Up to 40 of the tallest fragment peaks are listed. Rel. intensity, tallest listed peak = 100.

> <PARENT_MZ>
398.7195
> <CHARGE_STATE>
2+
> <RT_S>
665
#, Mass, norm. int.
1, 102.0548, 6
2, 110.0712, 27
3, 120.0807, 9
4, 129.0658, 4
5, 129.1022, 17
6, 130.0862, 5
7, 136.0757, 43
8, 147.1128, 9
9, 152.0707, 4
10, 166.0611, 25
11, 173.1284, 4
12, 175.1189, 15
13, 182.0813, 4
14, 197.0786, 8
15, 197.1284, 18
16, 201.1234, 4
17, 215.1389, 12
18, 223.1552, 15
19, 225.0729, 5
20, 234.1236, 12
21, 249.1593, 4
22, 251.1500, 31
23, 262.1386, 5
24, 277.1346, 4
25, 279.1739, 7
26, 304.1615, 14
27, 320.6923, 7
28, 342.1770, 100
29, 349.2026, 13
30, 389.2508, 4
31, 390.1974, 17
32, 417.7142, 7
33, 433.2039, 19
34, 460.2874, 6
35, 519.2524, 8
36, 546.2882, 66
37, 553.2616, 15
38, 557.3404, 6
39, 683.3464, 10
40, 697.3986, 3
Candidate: IHLDGNK
Confidence: 95%
Alternatives: none close
Formula: C34H57N11O11 | Theoretical neutral mass: 795.4239 Da | Matched intensity: 51% | Cleavages seen: 4 of 6 | Measured neutral mass: 795.424 Da
Matched peaks:
147.1128 y1
433.2039 y4
546.2882 y5
683.3464 y6
342.1770 y6^2
251.1500 b2
129.1022 y1-H2O
130.0862 y1-NH3
223.1552 a2
110.0712 H immonium

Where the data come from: The digestion used trypsin. Data were collected with HCD fragmentation on Orbitrap Exploris 480.